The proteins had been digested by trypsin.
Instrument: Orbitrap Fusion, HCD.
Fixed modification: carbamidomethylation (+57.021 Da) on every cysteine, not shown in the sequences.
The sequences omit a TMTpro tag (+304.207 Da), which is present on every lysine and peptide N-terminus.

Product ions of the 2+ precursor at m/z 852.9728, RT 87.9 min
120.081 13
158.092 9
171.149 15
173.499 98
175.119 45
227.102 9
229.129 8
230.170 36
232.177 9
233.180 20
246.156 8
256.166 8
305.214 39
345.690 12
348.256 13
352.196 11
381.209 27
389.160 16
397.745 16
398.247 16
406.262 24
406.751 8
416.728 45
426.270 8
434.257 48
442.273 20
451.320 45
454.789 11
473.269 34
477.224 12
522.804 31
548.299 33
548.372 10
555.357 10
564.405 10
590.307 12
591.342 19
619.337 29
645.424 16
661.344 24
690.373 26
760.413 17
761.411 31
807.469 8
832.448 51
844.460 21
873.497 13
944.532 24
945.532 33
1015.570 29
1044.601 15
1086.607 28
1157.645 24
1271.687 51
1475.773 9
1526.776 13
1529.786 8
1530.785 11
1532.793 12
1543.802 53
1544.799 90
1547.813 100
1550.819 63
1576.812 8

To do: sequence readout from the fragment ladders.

Since the precursor at m/z 852.9728 has charge 2+, its neutral mass is 1703.931 Da.

Here is the y series, read from the C-terminus and starting from water plus a proton (19.018):
y1 175.119: +156.101 = R
y2 246.156: +71.037 = A
y4 477.224: +231.068 = a gap that could be A + C(+57.02)
y5 590.307: +113.083 = L/I
y6 661.344: +71.037 = A
y7 760.413: +99.069 = V
y8 873.497: +113.084 = L/I
y9 944.532: +71.035 = A
y10 1015.570: +71.038 = A
y11 1086.607: +71.037 = A
y12 1157.645: +71.038 = A
y13 1271.687: +114.042 = N
How far from the last y ion to MH+? 433.25 = E with the terminal +304.21

Take a proton (1.007) as the start and read the b series from the N-terminus:
b1 434.257: +433.250 = E with the terminal +304.21
b2 548.299: +114.042 = N
b3 619.337: +71.038 = A
b4 690.373: +71.036 = A
b5 761.411: +71.038 = A
b6 832.448: +71.037 = A
b7 945.532: +113.084 = L/I
b8 1044.601: +99.069 = V

Sequence with mass gaps: ENAAAALVAL(231.068 Da)AR. I and L are not distinguished.

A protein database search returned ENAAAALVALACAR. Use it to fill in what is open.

231.068 = AC(+57.02) (calculated 231.068)
Peptide mass: 1703.931 Da (calculated).

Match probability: 0.99
Explained peaks:
- 175.119: y(1)
- 246.156: y(2)
- 477.224: y(4)
- 590.307: y(5)
- 661.344: y(6)
- 760.413: y(7)
- 873.497: y(8)
- 944.532: y(9)
- 1015.570: y(10)
- 1086.607: y(11)
- 1157.645: y(12)
- 1271.687: y(13)
- 434.257: b(1)
- 548.299: b(2)
- 619.337: b(3)
- 690.373: b(4)
- 761.411: b(5)
- 832.448: b(6)
- 945.532: b(7)
- 1044.601: b(8)
- 158.092: y(1)-NH3
- 229.129: y(2)-NH3
- 389.160: y(3)-NH3
- 406.262: a(1)
- 591.342: a(3)
- 844.460: prec-NH3++
- 256.166: AAL internal
- 305.214: tag ion